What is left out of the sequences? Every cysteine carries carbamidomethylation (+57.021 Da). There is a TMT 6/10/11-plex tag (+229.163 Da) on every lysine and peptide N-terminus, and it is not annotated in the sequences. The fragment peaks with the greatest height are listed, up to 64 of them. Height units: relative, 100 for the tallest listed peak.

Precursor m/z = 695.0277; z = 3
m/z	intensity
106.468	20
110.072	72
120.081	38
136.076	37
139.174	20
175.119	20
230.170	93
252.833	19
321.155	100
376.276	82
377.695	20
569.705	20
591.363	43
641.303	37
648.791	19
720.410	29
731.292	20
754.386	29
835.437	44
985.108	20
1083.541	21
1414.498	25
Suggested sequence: CHNLFALYDENTK
Match confidence: secure, 99%
Modified residues: only the fixed ones
Chemical formula: C87[13C]8H145N21[15N]2O27S
Monoisotopic mass: 2082.0610 Da
Precursor mass error: +0.1 ppm
Share of listed intensity explained: 75%
Backbone bonds with an ion: 6 of 12
Protein: Tyrosine-protein kinase JAK1 (JAK1, P23458)
Residues: 74-86
Taxon: Homo sapiens
Observed mass: 2082.061 Da
Peptide ends: one end was not made by the enzyme
Order not shown by the fragments: C1-N3, F5-Y8, N11-T12
Peak identities:
321.155,b3²⁺
230.170,intact tag
376.276,y1
110.072,immonium H
835.437,y5
591.363,y3
120.081,immonium F
136.076,immonium Y
641.303,b3
754.386,b4
720.410,y4
377.695,b4²⁺

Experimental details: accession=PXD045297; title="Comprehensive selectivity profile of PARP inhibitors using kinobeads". Species of origin: Homo sapiens. Experimental condition: material: lysate mix of HEK293, K-562, HepG2 cells and placenta; method: kinobeads pull-down, TMT labelled. The sample was digested using trypsin.